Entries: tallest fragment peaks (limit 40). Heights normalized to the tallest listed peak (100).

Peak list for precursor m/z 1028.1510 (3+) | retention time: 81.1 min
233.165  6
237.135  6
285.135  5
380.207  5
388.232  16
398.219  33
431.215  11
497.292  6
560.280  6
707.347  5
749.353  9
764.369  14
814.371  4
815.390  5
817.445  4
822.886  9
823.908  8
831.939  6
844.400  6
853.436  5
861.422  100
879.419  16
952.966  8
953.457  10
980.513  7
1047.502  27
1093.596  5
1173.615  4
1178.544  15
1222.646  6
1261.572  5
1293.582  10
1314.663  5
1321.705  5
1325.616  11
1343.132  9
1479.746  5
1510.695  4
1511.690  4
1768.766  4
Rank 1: IFHVNWFRVDEEGQFMWPGFGDNVR
Reliability: 99%
Not ruled out: n/a
Elemental formula: C144H196N38O37S | Theoretical neutral mass: 3081.4344 Da | Error: -1.1 ppm | Intensity explained: 78% | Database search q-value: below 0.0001 | Organism: Dreissena polymorpha | Stretches of unproven order: I1-H3, N5-D10, G21-D22, N23-R25
Assigned peaks:
233.165: a2
237.135: int HV
285.135: int FH
380.207: b3-H2O
388.232: y3
398.219: b3
431.215: y8^2
497.292: b4
560.280: y5
707.347: y6
764.369: y7
815.390: b13^2
844.400: y8-NH3
861.422: y8
879.419: b14^2
952.966: b15^2
1047.502: y9
1178.544: y10
1293.582: y21^2
1314.663: b10
1325.616: y11
1343.132: y22^2
1510.695: y13
1511.690: y13 13C
1768.766: y15

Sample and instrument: In terms of species, the sample is from Dreissena polymorpha. Proteolysis was carried out with trypsin. Which instrument? Q Exactive.